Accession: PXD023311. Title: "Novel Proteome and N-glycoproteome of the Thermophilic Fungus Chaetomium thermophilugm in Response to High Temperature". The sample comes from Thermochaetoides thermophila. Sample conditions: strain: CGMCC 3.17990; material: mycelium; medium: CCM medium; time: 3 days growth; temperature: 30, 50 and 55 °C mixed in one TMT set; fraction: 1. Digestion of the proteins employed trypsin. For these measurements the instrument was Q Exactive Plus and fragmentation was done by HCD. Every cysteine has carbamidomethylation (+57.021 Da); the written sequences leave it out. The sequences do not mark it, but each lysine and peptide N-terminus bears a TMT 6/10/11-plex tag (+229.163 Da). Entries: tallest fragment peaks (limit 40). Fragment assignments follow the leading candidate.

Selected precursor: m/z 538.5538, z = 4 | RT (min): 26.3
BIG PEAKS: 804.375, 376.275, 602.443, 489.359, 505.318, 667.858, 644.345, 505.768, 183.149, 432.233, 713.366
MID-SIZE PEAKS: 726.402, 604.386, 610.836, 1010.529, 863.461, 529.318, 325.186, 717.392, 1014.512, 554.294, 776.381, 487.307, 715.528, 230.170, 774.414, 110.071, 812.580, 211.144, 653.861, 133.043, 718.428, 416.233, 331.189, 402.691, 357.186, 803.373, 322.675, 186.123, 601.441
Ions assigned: 110.071 (imm(H)), 183.149 (internal PI-CO), 211.144 (internal PI), 230.170 (intact tag), 325.186 (internal PIN), 376.275 (y1), 432.233 (b5^2), 487.307 (y2-H2O), 505.318 (y2), 505.768 (b6^2), 554.294 (b7^2), 604.386 (y3), 610.836 (b8^2), 667.858 (b9^2), 717.392 (b10^2), 718.428 (y4), 726.402 (b4), 774.414 (b11^2), 863.461 (b5), 1010.529 (b6)
Proposed peptides:
#1 YVYAHFPINVNVEK (99%)
Modifications: only the fixed ones; Precursor error: -3.2 ppm; Bonds covered: 10 of 13; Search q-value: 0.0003; Protein match: 60S ribosomal protein l9-like protein (CTHT_0009740, G0S0E5); Protein positions: 129-142; Observed mass: 2150.186 Da; Residues whose order the peaks leave open: Y1-A4
Apparently also in the isolation window: DAIDCPILIK [z=3] - 416.233 (b2), 489.359 (y2), 529.318 (b3), 602.443 (y3), 644.345 (b4), 715.528 (y4), 804.375 (b5), 812.580 (y5), 1014.512 (b7)